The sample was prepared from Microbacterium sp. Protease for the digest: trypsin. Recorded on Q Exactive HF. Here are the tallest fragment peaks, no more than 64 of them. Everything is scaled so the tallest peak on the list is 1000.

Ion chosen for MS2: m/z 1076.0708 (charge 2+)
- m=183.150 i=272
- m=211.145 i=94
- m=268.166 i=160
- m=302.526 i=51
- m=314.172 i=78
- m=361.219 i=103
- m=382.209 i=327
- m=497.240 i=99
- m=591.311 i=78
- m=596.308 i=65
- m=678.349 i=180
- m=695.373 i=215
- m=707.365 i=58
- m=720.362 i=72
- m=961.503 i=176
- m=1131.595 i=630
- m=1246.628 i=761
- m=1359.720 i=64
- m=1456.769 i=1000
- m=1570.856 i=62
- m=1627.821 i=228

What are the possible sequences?
VVDPLGNPIDGLGAIETESVR
Assignment confidence: 0.99
Runners-up: none in contention

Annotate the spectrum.
y14 1456.769, y12 1246.628, y11 1131.595, int PLGN 382.209, int PL-CO 183.150, y16 1627.821, b7 695.373, b7-NH3 678.349, y9 961.503, int PLG 268.166, y3 361.219, int PL 211.145, b3 314.172, y5 591.311, y6 720.362, y13 1359.720